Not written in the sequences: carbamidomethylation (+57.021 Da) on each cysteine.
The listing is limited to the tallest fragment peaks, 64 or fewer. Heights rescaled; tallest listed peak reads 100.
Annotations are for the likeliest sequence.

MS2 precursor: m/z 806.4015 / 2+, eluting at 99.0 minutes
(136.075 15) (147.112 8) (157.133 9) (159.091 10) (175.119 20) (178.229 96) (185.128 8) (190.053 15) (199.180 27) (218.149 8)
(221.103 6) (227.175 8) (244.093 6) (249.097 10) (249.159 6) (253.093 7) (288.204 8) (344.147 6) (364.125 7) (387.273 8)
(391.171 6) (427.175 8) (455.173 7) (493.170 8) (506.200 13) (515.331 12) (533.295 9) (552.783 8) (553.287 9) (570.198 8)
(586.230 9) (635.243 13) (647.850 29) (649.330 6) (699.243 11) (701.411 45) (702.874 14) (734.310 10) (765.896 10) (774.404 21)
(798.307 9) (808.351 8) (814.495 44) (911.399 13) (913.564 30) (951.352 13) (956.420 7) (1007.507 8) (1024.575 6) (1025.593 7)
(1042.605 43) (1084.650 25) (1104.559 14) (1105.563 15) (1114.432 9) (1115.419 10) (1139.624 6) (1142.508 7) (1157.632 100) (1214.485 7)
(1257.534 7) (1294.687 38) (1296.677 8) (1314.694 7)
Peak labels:
| m/z | ion |
|---|---|
| 159.091 | imm W |
| 175.119 | y(1) |
| 190.053 | b(1) |
| 253.093 | int. HD |
| 288.204 | y(2) |
| 344.147 | int. DEV |
| 387.273 | y(3) |
| 391.171 | b(3)-CH4SO |
| 427.175 | a(3) |
| 455.173 | b(3) |
| 506.200 | b(4)-CH4SO |
| 515.331 | y(4) |
| 570.198 | b(4) |
| 635.243 | b(5)-CH4SO |
| 647.850 | y(10)++ |
| 699.243 | b(5) |
| 701.411 | y(5) |
| 702.874 | y(11)-H2O++ |
| 734.310 | b(6)-CH4SO |
| 774.404 | prec-CH4SO++ |
| 798.307 | b(6) |
| 814.495 | y(6) |
| 911.399 | b(7) |
| 913.564 | y(7) |
| 1042.605 | y(8) |
| 1139.624 | y(9)-H2O |
| 1157.632 | y(9) |
| 1294.687 | y(10) |
Top candidate: (+42.01)-M(+15.99)QHDEVIWQVIR
Match confidence: 99%
Modified residues: acetylation on the N-terminus and oxidation on M1 | Theoretical neutral mass: 1610.7875 Da | Share of listed intensity explained: 56% | Cleavages seen: 11 of 11 | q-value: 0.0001 | Neutral mass: 1610.788 Da

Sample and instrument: Sample source (organism): Arabidopsis thaliana. Sample details: strain: Col-0; method: IP-MS, 140 min gradient, Orbitrap. Protease used: trypsin. The method of fragmentation was HCD.